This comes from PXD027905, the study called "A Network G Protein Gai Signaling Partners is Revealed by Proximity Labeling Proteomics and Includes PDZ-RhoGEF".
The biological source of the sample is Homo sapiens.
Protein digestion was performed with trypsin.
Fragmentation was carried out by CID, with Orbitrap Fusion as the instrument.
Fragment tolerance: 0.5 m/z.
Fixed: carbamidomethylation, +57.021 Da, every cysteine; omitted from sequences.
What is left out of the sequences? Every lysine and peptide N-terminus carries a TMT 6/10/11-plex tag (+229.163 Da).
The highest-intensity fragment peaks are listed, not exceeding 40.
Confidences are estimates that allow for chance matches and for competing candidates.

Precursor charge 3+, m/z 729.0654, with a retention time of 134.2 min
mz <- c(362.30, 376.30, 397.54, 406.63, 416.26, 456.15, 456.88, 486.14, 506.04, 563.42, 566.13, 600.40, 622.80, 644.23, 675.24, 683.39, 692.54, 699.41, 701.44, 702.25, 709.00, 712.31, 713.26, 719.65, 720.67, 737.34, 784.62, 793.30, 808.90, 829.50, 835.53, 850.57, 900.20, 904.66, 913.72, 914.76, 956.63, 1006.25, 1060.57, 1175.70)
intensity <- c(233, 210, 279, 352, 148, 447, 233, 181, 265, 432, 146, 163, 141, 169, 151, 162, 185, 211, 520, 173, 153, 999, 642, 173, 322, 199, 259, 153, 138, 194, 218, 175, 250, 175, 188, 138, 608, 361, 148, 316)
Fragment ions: y4 486.14, y5 600.40, y7 784.62, y8 913.72, y9 1060.57, y10 1175.70, b2 416.26, b6^2 406.63, b7^2 456.15, b8^2 506.04, b9^2 563.42, b11^2 701.44, b12^2 737.34, b13^2 793.30, b14^2 850.57, b15^2 900.20, b16^2 956.63, b17^2 1006.25, b11-18^2 692.54, y8+i 914.76
Call: GETHSAVVDFEALNVIVR
Confidence: 99%
Also possible: none in contention
Chemical formula: C94[13C]4H158N25[15N]O30
Calculated monoisotopic mass: 2184.1742 Da
Error: +0.1 ppm
Matched intensity: 52%
Cleavages seen: 13 of 17
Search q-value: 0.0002
Protein: Telomere-associated protein RIF1 (RIF1, Q5UIP0)
Taxon: Homo sapiens